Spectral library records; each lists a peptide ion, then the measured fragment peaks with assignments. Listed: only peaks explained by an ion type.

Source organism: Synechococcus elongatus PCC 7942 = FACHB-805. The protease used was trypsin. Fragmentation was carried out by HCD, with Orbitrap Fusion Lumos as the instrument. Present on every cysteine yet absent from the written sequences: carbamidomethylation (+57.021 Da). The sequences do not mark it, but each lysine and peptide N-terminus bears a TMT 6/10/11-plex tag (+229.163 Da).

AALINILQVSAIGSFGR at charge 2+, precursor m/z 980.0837
112.087	7.2 imm. R-NH3
175.119	21.3 y1
228.135	10.4 int. IN
230.170	71.5 tag ion
242.150	12.1 int. LQ
273.212	25.0 a1
301.208	55.8 b1
341.219	8.9 int. LIN
344.250	18.9 a2
362.182	7.6 y3-NH3
372.244	97.9 b2
457.333	15.5 a3
466.241	6.3 y4
485.328	100.0 b3
506.237	8.5 y5-NH3
523.261	14.0 y5
570.418	8.7 a4
598.413	45.9 b4
636.349	6.3 y6
707.383	5.7 y7
712.455	58.3 b5
794.416	28.5 y8
825.540	36.9 b6
893.483	15.7 y9
938.627	16.2 b7
971.074	7.8 precursor-H2O++
971.573	17.8 precursor-NH3++
1021.540	20.4 y10
1066.674	7.4 b8
1067.678	9.4 b8 13C
1134.626	29.7 y11
1165.745	7.4 b9
1247.706	13.0 y12
1361.749	48.5 y13
1474.826	13.9 y14
1587.922	17.3 y15
1658.962	21.4 y16
Probability: 99%

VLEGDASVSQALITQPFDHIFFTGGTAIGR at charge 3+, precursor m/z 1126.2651
110.071	23.6 imm. H
175.119	7.5 y1
200.103	11.3 int. QA
215.139	8.1 int. IT
216.098	26.4 int. SQ
230.114	8.7 int. TQ
230.170	23.5 tag ion
232.140	11.8 y2
253.094	12.5 int. DH
287.135	30.5 int. SQA
301.244	12.9 a1
329.239	23.9 b1
360.155	16.2 int. PFD
442.323	15.9 b2
497.214	20.7 int. PFDH
571.365	21.4 b3
610.299	11.5 int. PFDHI
631.353	22.4 y7
638.844	8.1 y12++
732.400	25.5 y8
743.413	41.8 b5
814.451	37.4 b6
818.417	26.4 y15++
873.938	10.2 y16-NH3++
879.468	32.8 y9
883.472	39.0 b7-H2O
901.483	75.3 b7
982.543	17.3 b8-H2O
1000.551	54.6 b8
1026.536	88.6 y10
1069.574	17.3 b9-H2O
1087.582	29.2 b9
1120.589	7.7 precursor-NH3+++
1139.621	32.3 y11
1197.628	8.1 b10-H2O
1215.642	26.0 b10
1276.679	42.0 y12
1286.677	45.5 b11
1391.709	14.3 y13
1399.761	38.2 b12
1512.847	14.6 b13
1538.767	9.9 y14
1539.775	11.5 y14 13C
1618.813	9.8 y15-NH3
1635.827	100.0 y15
1746.865	11.2 y16-NH3
1763.886	11.4 y16
1864.933	31.8 y17
1978.026	13.0 y18
Probability: 99%

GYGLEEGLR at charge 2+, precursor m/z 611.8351
112.087	10.0 imm. R-NH3
136.076	8.7 imm. Y
143.118	14.6 int. GL-CO
158.093	30.2 y1-NH3
171.113	11.0 int. GL
175.119	100.0 y1
230.171	49.8 tag ion
259.093	5.3 int. EE
259.197	6.9 a1
271.177	15.3 y2-NH3
287.192	21.4 b1
288.205	3.1 y2
300.155	3.1 int. GLE
316.114	3.4 int. EEG
328.199	15.7 y3-NH3
345.225	59.2 y3
422.261	14.5 a2
450.256	14.8 b2
456.258	2.9 y4-H2O
457.240	5.0 y4-NH3
474.268	32.3 y4
479.282	3.1 a3
507.277	24.9 b3
586.284	2.9 y5-NH3
592.366	17.7 a4
602.831	9.2 precursor-H2O++
603.325	5.2 precursor-H2O++ 13C
620.361	46.3 b4
716.394	3.9 y6
721.408	12.7 a5
749.404	57.6 b5
773.416	20.8 y7
850.452	12.0 a6
878.447	34.8 b6
907.469	3.4 a7
917.459	4.8 b7-H2O
935.468	55.9 b7
Probability: 99%

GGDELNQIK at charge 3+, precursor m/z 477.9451
228.135	3.1 int. LN
230.171	34.8 tag ion
243.109	3.6 int. NQ
287.192	3.4 b1
344.213	3.2 b2
376.276	100.0 y1
459.241	47.8 b3
489.361	36.3 y2
560.288	19.9 a4
570.272	5.7 b4-H2O
588.284	76.8 b4
600.393	10.5 y3-NH3
617.419	9.7 y3
673.373	10.1 a5
701.367	19.4 b5
714.436	3.9 y4-NH3
731.463	4.5 y4
787.416	2.7 a6
815.411	12.3 b6
926.443	6.3 b7-NH3
943.470	3.3 b7
Probability: 99%

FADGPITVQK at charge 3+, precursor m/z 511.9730
173.128	15.4 int. TV-CO
201.123	4.2 int. TV
230.170	36.5 tag ion
244.157	6.2 y2-NH3++
252.671	4.6 y2++
376.275	36.0 y1
377.238	3.9 b1
448.275	6.4 b2
487.306	10.8 y2-NH3
504.334	60.0 y2
563.303	16.3 b3
603.403	12.3 y3
620.324	100.0 b4
704.451	17.5 y4
717.373	4.8 b5
802.464	7.9 a6
830.460	10.7 b6
913.496	14.6 b7-H2O
931.500	3.9 b7
Probability: 99%